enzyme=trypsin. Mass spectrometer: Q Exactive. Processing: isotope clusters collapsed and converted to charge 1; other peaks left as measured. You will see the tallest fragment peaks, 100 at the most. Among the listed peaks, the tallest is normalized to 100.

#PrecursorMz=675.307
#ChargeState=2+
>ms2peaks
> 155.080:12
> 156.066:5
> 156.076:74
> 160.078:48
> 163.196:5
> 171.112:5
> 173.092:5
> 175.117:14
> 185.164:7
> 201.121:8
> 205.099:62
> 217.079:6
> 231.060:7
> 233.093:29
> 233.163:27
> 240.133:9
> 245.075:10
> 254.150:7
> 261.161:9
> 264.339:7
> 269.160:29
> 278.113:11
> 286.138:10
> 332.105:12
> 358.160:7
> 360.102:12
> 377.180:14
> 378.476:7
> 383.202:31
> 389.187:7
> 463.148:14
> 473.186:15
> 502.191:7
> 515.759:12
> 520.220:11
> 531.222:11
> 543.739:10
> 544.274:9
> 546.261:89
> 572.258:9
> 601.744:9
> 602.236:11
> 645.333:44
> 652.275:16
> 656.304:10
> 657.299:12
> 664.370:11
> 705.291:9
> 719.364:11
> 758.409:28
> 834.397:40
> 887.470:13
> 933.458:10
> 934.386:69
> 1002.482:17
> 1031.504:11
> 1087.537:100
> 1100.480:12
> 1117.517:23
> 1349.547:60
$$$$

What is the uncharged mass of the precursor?
1348.599 Da, obtained as 2 × (m/z − 1.00728).

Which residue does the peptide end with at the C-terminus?
H, that is, histidine.

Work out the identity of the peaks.
y1 156.076
a2 205.099
b2 233.093
y2 269.160
internal TDD 332.105
internal DEL 358.160
internal DDE 360.102
internal VYN 377.180
y3 383.202
b4 463.148
internal DDEL 473.186
y4 546.261
y5 645.333
y6 758.409
y7 887.470
y8 1002.482
y9-NH3 1100.480
y9 1117.517

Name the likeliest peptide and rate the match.
1) MTDDELVYNIH (high)